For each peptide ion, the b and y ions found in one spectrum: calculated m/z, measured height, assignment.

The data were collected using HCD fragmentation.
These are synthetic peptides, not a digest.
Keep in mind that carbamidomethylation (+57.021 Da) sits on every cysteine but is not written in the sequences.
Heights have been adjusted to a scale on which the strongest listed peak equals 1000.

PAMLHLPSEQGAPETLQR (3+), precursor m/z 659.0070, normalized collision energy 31
169.097 | 87 [b2]
175.119 | 75 [y1]
275.644 | 19 [b5²⁺]
300.138 | 47 [b3]
303.178 | 28 [y2]
332.186 | 17 [b6²⁺]
372.206 | 376 [y6²⁺]
407.725 | 16 [y7²⁺]
413.222 | 39 [b4]
416.262 | 30 [y3]
424.228 | 30 [b8²⁺]
488.750 | 61 [b9²⁺]
500.265 | 10 [y9²⁺]
517.309 | 185 [y4]
550.281 | 164 [b5]
552.779 | 99 [b10²⁺]
581.290 | 160 [b11²⁺]
608.302 | 11 [y11²⁺]
616.808 | 14 [b12²⁺]
646.352 | 124 [y5]
656.828 | 50 [y12²⁺]
663.365 | 313 [b6]
713.370 | 18 [y13²⁺]
743.405 | 1000 [y6]
760.417 | 22 [b7]
814.442 | 63 [y7]
847.449 | 31 [b8]
871.463 | 252 [y8]
903.962 | 13 [y16²⁺]
939.481 | 22 [y17²⁺]
976.492 | 81 [b9]
999.522 | 43 [y9]
1104.551 | 18 [b10]
1128.564 | 10 [y10]
1161.572 | 33 [b11]
1215.596 | 30 [y11]
1232.609 | 57 [b12]
1312.649 | 60 [y12]
1425.733 | 7 [y13]

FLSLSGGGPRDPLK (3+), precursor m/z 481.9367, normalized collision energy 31
147.113 | 297 [y1]
260.197 | 65 [y2]
261.160 | 207 [b2]
348.192 | 33 [b3]
357.250 | 527 [y3]
448.751 | 67 [y9²⁺]
492.267 | 268 [y10²⁺]
548.809 | 174 [y11²⁺]
592.325 | 1000 [y12²⁺]
648.867 | 152 [y13²⁺]
896.495 | 61 [y9]
983.527 | 163 [y10]

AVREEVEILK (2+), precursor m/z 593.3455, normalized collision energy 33
147.113 | 350 [y1]
171.113 | 16 [b2]
260.197 | 269 [y2]
327.214 | 10 [b3]
342.687 | 21 [b6²⁺]
373.281 | 56 [y3]
407.209 | 75 [b7²⁺]
463.751 | 12 [b8²⁺]
502.324 | 18 [y4]
508.293 | 16 [y8²⁺]
585.299 | 82 [b5]
684.367 | 109 [b6]
813.410 | 1000 [b7]
859.477 | 18 [y7]
926.494 | 625 [b8]
1039.578 | 266 [b9]

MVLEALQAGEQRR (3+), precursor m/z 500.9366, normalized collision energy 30
175.119 | 28 [y1]
231.116 | 116 [b2]
344.200 | 11 [b3]
358.694 | 7 [y6²⁺]
422.723 | 13 [y7²⁺]
459.279 | 17 [y3]
473.243 | 5 [b4]
479.265 | 50 [y8²⁺]
514.783 | 173 [y9²⁺]
579.305 | 244 [y10²⁺]
635.847 | 1000 [y11²⁺]
685.381 | 228 [y12²⁺]
716.380 | 10 [y6]
844.438 | 5 [y7]

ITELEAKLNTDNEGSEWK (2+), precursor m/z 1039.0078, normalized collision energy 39
147.113 | 291 [y1]
215.139 | 1000 [b2]
333.192 | 964 [y2]
344.182 | 967 [b3]
457.266 | 250 [b4]
549.267 | 210 [y4]
606.288 | 463 [y5]
735.331 | 185 [y6]
849.374 | 305 [y7]
964.401 | 216 [y8]
1179.491 | 532 [y10]
1292.575 | 292 [y11]
1420.670 | 157 [y12]
1491.707 | 190 [y13]

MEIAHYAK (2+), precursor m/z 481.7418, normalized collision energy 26
147.113 | 216 [y1]
218.150 | 63 [y2]
261.090 | 1000 [b2]
351.700 | 181 [y6²⁺]
374.174 | 136 [b3]
381.213 | 141 [y3]
416.222 | 166 [y7²⁺]
518.272 | 251 [y4]
582.270 | 67 [b5]
589.309 | 502 [y5]
702.393 | 963 [y6]
745.334 | 74 [b6]
816.371 | 71 [b7]
831.436 | 396 [y7]

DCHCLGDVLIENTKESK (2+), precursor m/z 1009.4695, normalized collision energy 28
234.145 | 121 [y2]
363.187 | 140 [y3]
413.124 | 474 [b3]
573.154 | 572 [b4]
592.330 | 241 [y5]
686.238 | 578 [b5]
706.373 | 301 [y6]
743.260 | 261 [b6]
803.411 | 121 [y14²⁺]
835.416 | 560 [y7]
858.287 | 573 [b7]
871.941 | 1000 [y15²⁺]
892.901 | 600 [b15²⁺]
936.417 | 238 [b16²⁺]
948.500 | 474 [y8]
951.956 | 998 [y16²⁺]
957.355 | 513 [b8]
1061.584 | 612 [y9]
1070.439 | 484 [b9]
1160.652 | 409 [y10]
1183.523 | 523 [b10]
1275.679 | 97 [y11]
1312.566 | 311 [b11]
1332.701 | 617 [y12]
1445.785 | 333 [y13]
1605.815 | 117 [y14]

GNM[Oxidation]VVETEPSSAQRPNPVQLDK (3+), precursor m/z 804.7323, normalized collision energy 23
147.113 | 11 [y1]
172.072 | 21 [b2]
262.140 | 12 [y2]
319.107 | 333 [b3]
375.224 | 12 [y3]
418.175 | 208 [b4]
503.282 | 10 [y4]
517.244 | 133 [b5]
646.286 | 52 [b6]
676.868 | 6 [y12²⁺]
720.384 | 13 [y13²⁺]
747.334 | 26 [b7]
751.849 | 5 [b14²⁺]
768.910 | 468 [y14²⁺]
833.431 | 195 [y15²⁺]
876.377 | 42 [b8]
883.955 | 415 [y16²⁺]
910.499 | 14 [y8]
948.477 | 853 [y17²⁺]
998.011 | 1000 [y18²⁺]
1047.545 | 326 [y19²⁺]
1121.063 | 19 [y20²⁺]
1536.813 | 6 [y14]

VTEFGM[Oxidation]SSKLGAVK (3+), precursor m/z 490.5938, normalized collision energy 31
147.113 | 252 [y1]
201.123 | 337 [b2]
246.181 | 114 [y2]
317.218 | 30 [y3]
330.166 | 19 [b3]
351.729 | 4 [y7²⁺]
374.240 | 116 [y4]
395.245 | 42 [y8²⁺]
468.763 | 98 [y9²⁺]
487.324 | 96 [y5]
497.273 | 458 [y10²⁺]
570.808 | 1000 [y11²⁺]
615.419 | 54 [y6]
635.329 | 650 [y12²⁺]
685.853 | 796 [y13²⁺]
702.451 | 88 [y7]
789.483 | 196 [y8]
936.518 | 34 [y9]
993.540 | 132 [y10]
1140.608 | 58 [y11]
1224.593 | 18 [b12]

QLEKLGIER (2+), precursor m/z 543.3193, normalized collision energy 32
175.119 | 272 [y1]
242.150 | 141 [b2]
304.162 | 92 [y2]
358.227 | 173 [y6²⁺]
371.193 | 60 [b3]
417.246 | 65 [y3]
422.748 | 61 [y7²⁺]
456.263 | 8 [b8²⁺]
474.267 | 1000 [y4]
479.290 | 100 [y8²⁺]
499.287 | 12 [b4]
587.351 | 871 [y5]
612.372 | 15 [b5]
669.393 | 6 [b6]
715.446 | 437 [y6]
844.489 | 769 [y7]
911.520 | 17 [b8]
957.573 | 68 [y8]

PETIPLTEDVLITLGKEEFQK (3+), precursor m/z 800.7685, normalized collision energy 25
147.113 | 20 [y1]
227.103 | 67 [b2]
328.150 | 226 [b3]
441.234 | 277 [b4]
540.290 | 24 [y9²⁺]
596.832 | 12 [y10²⁺]
752.419 | 16 [b7]
760.422 | 18 [y13²⁺]
865.441 | 54 [y7]
875.467 | 24 [y15²⁺]
925.511 | 11 [b17²⁺]
932.009 | 27 [y16²⁺]
978.525 | 16 [y8]
980.536 | 1000 [y17²⁺]
1037.078 | 65 [y18²⁺]
1079.573 | 42 [y9]
1087.601 | 75 [y19²⁺]
1095.557 | 18 [b10]
1152.123 | 12 [y20²⁺]
1192.657 | 15 [y10]
1208.641 | 15 [b11]

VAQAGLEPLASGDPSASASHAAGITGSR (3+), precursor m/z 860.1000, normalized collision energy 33
171.113 | 219 [b2]
175.119 | 85 [y1]
299.171 | 507 [b3]
319.172 | 92 [y3]
370.208 | 232 [b4]
420.220 | 214 [y4]
427.230 | 152 [b5]
435.233 | 31 [y9²⁺]
478.749 | 27 [y10²⁺]
533.304 | 32 [y5]
540.314 | 148 [b6]
557.784 | 64 [y12²⁺]
590.326 | 260 [y6]
593.302 | 61 [y13²⁺]
636.818 | 36 [y14²⁺]
661.363 | 323 [y7]
669.357 | 127 [b7]
685.345 | 927 [y15²⁺]
732.400 | 281 [y8]
742.858 | 68 [y16²⁺]
771.369 | 124 [y17²⁺]
814.885 | 287 [y18²⁺]
850.403 | 334 [y19²⁺]
869.459 | 188 [y9]
906.945 | 90 [y20²⁺]
955.472 | 968 [y21²⁺]
956.491 | 646 [y10]
1019.993 | 92 [y22²⁺]
1027.528 | 176 [y11]
1105.046 | 48 [y24²⁺]
1114.560 | 277 [y12]
1140.564 | 55 [y25²⁺]
1185.597 | 130 [y13]
1272.629 | 106 [y14]
1369.682 | 1000 [y15]
1484.709 | 53 [y16]
1541.730 | 118 [y17]
1628.762 | 144 [y18]
1699.799 | 57 [y19]

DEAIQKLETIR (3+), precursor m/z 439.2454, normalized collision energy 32
175.119 | 253 [y1]
245.077 | 884 [b2]
288.203 | 88 [y2]
316.114 | 199 [b3]
380.240 | 197 [y6²⁺]
389.251 | 389 [y3]
429.198 | 19 [b4]
444.269 | 159 [y7²⁺]
500.811 | 233 [y8²⁺]
518.293 | 646 [y4]
536.330 | 448 [y9²⁺]
600.851 | 13 [y10²⁺]
631.377 | 1000 [y5]
759.472 | 774 [y6]
887.531 | 481 [y7]
1000.615 | 14 [y8]

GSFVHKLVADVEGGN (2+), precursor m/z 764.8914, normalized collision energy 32
133.061 | 1000 [y1]
145.061 | 50 [b2]
190.082 | 344 [y2]
247.104 | 469 [y3]
292.129 | 180 [b3]
376.146 | 282 [y4]
385.221 | 44 [b7²⁺]
391.198 | 99 [b4]
434.756 | 71 [b8²⁺]
470.274 | 170 [b9²⁺]
475.215 | 112 [y5]
527.788 | 631 [b10²⁺]
528.257 | 397 [b5]
569.796 | 108 [y11²⁺]
577.322 | 113 [b11²⁺]
641.843 | 142 [b12²⁺]
656.352 | 312 [b6]
661.279 | 52 [y7]
670.354 | 92 [b13²⁺]
698.865 | 70 [b14²⁺]
769.436 | 459 [b7]
868.504 | 487 [b8]
939.541 | 284 [b9]
1001.526 | 99 [y10]
1054.568 | 453 [b10]
1138.585 | 132 [y11]
1153.636 | 257 [b11]
1237.654 | 48 [y12]
1282.679 | 216 [b12]
1339.700 | 56 [b13]
1396.722 | 59 [b14]